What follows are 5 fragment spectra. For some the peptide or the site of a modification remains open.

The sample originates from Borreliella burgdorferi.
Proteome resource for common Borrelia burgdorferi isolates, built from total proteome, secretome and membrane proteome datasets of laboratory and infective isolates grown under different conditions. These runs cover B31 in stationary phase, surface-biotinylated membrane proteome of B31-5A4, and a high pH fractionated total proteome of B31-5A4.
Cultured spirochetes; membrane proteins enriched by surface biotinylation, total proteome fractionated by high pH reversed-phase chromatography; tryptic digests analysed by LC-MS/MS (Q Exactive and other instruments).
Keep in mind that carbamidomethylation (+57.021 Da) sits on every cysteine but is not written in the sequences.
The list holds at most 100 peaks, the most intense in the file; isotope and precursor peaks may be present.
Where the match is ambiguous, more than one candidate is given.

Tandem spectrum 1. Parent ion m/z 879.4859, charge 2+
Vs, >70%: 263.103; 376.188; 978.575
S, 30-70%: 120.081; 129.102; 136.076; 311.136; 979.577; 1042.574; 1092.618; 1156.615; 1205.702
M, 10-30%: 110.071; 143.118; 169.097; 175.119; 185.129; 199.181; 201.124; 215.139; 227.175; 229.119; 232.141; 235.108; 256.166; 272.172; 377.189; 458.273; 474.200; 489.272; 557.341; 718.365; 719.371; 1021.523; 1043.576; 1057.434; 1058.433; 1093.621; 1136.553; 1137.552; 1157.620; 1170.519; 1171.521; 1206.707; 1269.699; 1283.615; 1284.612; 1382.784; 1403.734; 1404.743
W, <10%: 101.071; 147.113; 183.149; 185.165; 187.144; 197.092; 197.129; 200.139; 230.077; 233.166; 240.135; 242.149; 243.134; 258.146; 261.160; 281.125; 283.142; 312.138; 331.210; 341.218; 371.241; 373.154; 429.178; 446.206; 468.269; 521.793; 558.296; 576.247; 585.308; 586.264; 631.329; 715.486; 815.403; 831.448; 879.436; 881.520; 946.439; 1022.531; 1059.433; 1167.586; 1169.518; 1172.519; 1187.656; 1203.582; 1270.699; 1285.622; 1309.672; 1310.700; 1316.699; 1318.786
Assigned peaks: imm Q = 101.071, imm F = 120.081, y1 = 175.119, a2 = 235.108, b2 = 263.103, y2 = 272.172, int LLN = 341.218, y3 = 371.241, int PQM[Oxidation] = 373.154, b3 = 376.188, b3+i = 377.189, y4 = 458.273, b4 = 489.272, y9^2 = 521.793, y5 = 557.341, int PQM[Oxidation]IV = 585.308, y8-CH4SO = 881.520, y9-CH4SO = 978.575, y9-CH4SO+i = 979.577, y9 = 1042.574, y9+i = 1043.576, y10-CH4SO = 1092.618, y10-CH4SO+i = 1093.621, y10 = 1156.615, y10+i = 1157.620, y11-CH4SO = 1205.702, y11-CH4SO+i = 1206.707, y11 = 1269.699, y11+i = 1270.699, y12-CH4SO = 1318.786, y12 = 1382.784
Likeliest peptide: DFLLLNPQM[Oxidation]IVSVPR 99%
Measured neutral mass: 1756.957 Da

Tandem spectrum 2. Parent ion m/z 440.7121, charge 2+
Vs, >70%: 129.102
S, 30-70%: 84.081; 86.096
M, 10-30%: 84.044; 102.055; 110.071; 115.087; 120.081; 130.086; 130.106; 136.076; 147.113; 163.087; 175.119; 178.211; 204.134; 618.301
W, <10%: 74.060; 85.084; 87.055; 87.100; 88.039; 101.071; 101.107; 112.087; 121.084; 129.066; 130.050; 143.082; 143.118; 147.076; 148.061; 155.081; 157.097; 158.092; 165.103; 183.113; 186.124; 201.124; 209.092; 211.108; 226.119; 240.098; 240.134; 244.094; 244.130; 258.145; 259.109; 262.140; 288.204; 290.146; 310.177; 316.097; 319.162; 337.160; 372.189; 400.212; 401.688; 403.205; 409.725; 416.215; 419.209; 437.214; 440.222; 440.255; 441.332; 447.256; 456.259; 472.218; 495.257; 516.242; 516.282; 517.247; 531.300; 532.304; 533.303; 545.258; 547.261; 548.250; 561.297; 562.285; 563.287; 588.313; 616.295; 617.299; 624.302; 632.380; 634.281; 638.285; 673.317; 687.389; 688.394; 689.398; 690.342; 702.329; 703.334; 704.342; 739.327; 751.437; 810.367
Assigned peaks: imm Q-NH3 = 84.044, imm K-NH3 = 84.081, imm K-NH3+i = 85.084, imm D = 88.039, imm Q = 101.071, imm K = 101.107, imm F = 120.081, imm F+i = 121.084, y1-H2O = 129.102, y1-NH3 = 130.086, y1-H2O+i = 130.106, y1 = 147.113, y2-H2O = 186.124, y2 = 204.134, y3 = 319.162, y6-NH3^2 = 337.160, y4 = 447.256, y5-NH3 = 545.258, y5 = 562.285, y5+i = 563.287, y6-NH3 = 673.317, y6 = 690.342
Likeliest peptide: [Acetyl]-FQDKDGK as its M+1 isotope 90%
Measured neutral mass: 879.410 Da (M+1 peak)

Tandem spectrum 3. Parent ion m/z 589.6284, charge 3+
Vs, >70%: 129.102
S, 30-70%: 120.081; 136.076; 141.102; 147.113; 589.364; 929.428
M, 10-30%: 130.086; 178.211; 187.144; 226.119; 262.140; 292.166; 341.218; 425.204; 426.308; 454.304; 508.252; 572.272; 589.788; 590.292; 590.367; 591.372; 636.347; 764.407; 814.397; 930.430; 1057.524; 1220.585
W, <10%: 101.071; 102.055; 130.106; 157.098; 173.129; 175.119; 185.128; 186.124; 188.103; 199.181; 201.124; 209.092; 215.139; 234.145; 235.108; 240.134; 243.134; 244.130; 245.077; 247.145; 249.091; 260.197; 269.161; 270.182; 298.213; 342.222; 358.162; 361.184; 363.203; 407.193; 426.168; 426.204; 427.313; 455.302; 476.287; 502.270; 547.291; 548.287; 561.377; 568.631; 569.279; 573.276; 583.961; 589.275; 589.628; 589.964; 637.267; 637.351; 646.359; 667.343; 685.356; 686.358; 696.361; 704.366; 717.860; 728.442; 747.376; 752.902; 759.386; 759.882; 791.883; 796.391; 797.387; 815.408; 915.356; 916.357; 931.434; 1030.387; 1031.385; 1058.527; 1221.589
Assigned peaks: no ion series assigned
Likeliest peptide: not identified
Measured neutral mass: 1765.863 Da

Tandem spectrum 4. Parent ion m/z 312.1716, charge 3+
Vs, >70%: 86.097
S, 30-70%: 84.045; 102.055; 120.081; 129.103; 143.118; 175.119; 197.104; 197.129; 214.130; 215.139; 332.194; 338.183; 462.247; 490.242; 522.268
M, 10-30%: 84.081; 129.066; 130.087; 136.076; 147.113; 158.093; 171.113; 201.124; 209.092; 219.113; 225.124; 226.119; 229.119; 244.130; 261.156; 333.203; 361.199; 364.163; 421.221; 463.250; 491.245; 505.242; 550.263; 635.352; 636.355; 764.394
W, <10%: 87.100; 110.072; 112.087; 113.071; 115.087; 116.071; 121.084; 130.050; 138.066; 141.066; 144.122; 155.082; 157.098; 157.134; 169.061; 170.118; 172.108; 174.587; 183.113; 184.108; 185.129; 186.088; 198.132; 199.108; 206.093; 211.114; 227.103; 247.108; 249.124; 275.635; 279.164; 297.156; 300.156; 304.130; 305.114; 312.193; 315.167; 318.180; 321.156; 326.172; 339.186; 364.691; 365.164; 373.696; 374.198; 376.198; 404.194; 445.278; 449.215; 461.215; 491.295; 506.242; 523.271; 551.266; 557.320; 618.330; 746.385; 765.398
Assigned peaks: imm E-H2O = 84.045, imm K-NH3 = 84.081, imm L/I = 86.097, imm L/I+i = 87.100, imm E = 102.055, imm R-NH3 = 112.087, imm F = 120.081, imm F+i = 121.084, a1 = 143.118, a1+i = 144.122, y1-NH3 = 158.093, b1 = 171.113, y1 = 175.119, b2 = 300.156, y5^2 = 318.180, y6-H2O^2 = 373.696, y6-H2O^2+i = 374.198, y3-NH3 = 376.198, y4-NH3 = 505.242, y4-NH3+i = 506.242, y4 = 522.268, y4+i = 523.271, y5-NH3 = 618.330, y5 = 635.352, y5+i = 636.355, y6-H2O = 746.385, y6 = 764.394, y6+i = 765.398
Likeliest peptide: [Acetyl]-KELEAFR 98%
Measured neutral mass: 933.493 Da

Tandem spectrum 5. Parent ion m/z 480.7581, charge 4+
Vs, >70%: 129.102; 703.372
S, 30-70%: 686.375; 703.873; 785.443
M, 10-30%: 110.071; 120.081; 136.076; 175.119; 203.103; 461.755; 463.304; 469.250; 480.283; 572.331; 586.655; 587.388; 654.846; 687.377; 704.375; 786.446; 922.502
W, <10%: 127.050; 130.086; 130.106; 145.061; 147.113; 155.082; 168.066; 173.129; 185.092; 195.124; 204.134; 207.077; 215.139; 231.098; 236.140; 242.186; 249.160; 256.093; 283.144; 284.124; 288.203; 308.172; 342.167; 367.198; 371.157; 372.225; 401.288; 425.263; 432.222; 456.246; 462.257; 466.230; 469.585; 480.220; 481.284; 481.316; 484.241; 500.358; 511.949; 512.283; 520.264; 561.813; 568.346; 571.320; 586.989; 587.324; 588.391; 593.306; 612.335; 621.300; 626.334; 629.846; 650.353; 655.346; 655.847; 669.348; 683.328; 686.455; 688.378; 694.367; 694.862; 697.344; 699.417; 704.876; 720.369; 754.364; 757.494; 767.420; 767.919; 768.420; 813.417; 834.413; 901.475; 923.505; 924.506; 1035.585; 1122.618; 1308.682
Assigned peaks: no ion series assigned
Likeliest peptide: no reliable match
Measured neutral mass: 1919.003 Da